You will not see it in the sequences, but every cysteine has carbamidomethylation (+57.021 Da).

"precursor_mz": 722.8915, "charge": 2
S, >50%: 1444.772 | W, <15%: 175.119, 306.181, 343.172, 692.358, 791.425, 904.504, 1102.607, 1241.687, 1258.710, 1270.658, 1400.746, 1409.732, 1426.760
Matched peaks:
mz,ion
175.119,y1 +R
692.358,y6
791.425,y7 +V
904.504,y8 +L
1102.607,y10 +PT
1258.710,y11 +R
343.172,b3 +GER
1270.658,b12
1241.687,y11-NH3
1444.772,prec
Best candidate: GERPTLVSTLTDR 0.99
Formula: C60H105N19O22; Mass error: +0.2 ppm; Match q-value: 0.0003; Precursor neutral mass: 1443.768 Da; Residues the ladder does not order: G1-E2, P4-T5, S8-D12

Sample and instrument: Cell lysate digested and fractionated offline (about 48 fractions); fractions analysed by LC-MS/MS on an Orbitrap Fusion Lumos, processed with MaxQuant. Proteins were cut into peptides with trypsin. The mass spectrometer used for acquisition was Orbitrap Fusion Lumos.